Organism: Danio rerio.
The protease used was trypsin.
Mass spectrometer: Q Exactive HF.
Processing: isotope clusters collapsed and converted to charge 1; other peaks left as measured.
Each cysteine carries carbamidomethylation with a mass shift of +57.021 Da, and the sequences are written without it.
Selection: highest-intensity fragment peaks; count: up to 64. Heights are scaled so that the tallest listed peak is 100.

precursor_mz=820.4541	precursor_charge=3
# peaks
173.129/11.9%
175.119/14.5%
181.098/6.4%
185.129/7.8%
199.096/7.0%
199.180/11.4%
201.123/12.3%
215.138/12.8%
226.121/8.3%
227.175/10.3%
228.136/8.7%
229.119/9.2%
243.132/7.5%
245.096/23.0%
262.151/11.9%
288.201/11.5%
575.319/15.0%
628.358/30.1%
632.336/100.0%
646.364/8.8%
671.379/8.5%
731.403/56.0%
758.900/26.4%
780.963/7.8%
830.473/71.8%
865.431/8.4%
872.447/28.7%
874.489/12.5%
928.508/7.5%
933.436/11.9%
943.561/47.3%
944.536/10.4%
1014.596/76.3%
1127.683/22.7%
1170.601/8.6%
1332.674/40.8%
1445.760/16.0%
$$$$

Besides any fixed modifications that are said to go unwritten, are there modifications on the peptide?
Yes (oxidation on M7).

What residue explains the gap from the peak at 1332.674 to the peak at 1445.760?
The separation is 113.086, consistent with leucine or isoleucine (L/I) at residue mass 113.084.

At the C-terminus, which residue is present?
R = arginine.

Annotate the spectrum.
y1 +R 175.119
y2 +S 262.151
y5 +ALE 575.319
y6 +G 632.336
y7 +V 731.403
y8 +V 830.473
y9 +I 943.561
y10 +A 1014.596
y11 +I 1127.683
b5 628.358
b7 +PM(ox) 872.447
b11 1332.674
b12 +I 1445.760
b13^2 +A 758.900
int. IA 185.129
int. LI-CO 199.180
int. LE-CO 215.138
int. LI 227.175
int. VGA 228.136
int. LE 243.132
int. PM(ox) 245.096

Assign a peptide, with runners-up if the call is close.
FRQPVPM(ox)PSYLIAIVVGALESR [0.99]

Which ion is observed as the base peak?
m/z 632.336 is assigned as y6, that is, the last 6 residues (GALESR), charge 1+.